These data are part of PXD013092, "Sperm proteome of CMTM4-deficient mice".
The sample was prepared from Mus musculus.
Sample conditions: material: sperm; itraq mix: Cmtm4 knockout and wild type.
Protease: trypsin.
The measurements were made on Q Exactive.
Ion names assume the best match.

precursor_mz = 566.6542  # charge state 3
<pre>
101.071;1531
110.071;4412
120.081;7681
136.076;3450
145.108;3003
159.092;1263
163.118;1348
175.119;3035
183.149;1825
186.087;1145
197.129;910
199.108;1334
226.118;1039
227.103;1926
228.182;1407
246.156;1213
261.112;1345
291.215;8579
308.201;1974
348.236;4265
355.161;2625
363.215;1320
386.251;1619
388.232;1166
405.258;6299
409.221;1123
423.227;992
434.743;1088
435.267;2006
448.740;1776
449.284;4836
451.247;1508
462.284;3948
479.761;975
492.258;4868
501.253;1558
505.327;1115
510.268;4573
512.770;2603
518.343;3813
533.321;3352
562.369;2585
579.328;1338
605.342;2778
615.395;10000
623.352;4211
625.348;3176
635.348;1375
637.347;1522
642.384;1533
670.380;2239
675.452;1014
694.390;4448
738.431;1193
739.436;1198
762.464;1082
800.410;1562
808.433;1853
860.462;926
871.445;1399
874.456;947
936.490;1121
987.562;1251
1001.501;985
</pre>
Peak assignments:
- imm. Q, 101.071
- imm. F, 120.081
- imm. Y, 136.076
- tag ion, 145.108
- int(AN), 186.087
- b1, 246.156
- y1, 291.215
- y4++, 308.201
- y2-NH3, 388.232
- y2, 405.258
- b2, 409.221
- b3-H2O, 492.258
- b3, 510.268
- y3, 518.343
- b4-H2O, 605.342
- y4, 615.395
- b4, 623.352
- b5, 694.390
- y5, 762.464
- b6, 808.433
- b7, 936.490
Leading candidate: (+144.10)-TYTIANQFPLNK(+144.10)
Reliability: almost certain
Formula: C73[13C]6H124N18[15N]2O21
Precursor mass error: +0.9 ppm
From protein: Phenylalanine--tRNA ligase beta subunit (Farsb, Q9WUA2)
Observed mass: 1696.941 Da